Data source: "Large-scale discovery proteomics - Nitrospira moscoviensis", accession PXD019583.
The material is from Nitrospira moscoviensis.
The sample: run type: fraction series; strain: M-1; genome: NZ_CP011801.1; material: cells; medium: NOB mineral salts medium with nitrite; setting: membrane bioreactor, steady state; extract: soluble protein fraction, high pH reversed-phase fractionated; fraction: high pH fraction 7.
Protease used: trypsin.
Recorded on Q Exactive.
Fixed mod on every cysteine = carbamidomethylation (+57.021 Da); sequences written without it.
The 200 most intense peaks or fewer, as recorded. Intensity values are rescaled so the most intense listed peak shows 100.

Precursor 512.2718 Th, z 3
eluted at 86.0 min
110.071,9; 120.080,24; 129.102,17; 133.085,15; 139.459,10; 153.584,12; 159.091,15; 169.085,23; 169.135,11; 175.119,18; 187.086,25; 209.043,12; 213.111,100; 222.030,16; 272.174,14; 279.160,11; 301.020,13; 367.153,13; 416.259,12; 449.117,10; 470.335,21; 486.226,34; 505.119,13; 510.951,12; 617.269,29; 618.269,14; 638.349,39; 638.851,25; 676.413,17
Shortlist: {"RVDDMIELFQLR": "fairly high"}
Elemental formula: C67H111N19O20S | Calculated monoisotopic mass: 1533.7973 Da | Error: -2.5 ppm | Intensity explained: 25% | From protein: Molybdate ABC transporter, ATP-binding protein (modC, A0A0K2GAG6) | Measured neutral mass: 1533.794 Da | Order not shown by the fragments: R1-D4, I6-E7, L8-F9, Q10-L11
Assignments:
| m/z | ion |
|---|---|
| 486.23 | b4 |
| 617.27 | b5 |
| 120.08 | b2-NH3²⁺ |
| 175.12 | y1 |
| 676.41 | y5 |
| 618.27 | b5 iso1 |
| 416.26 | y3 |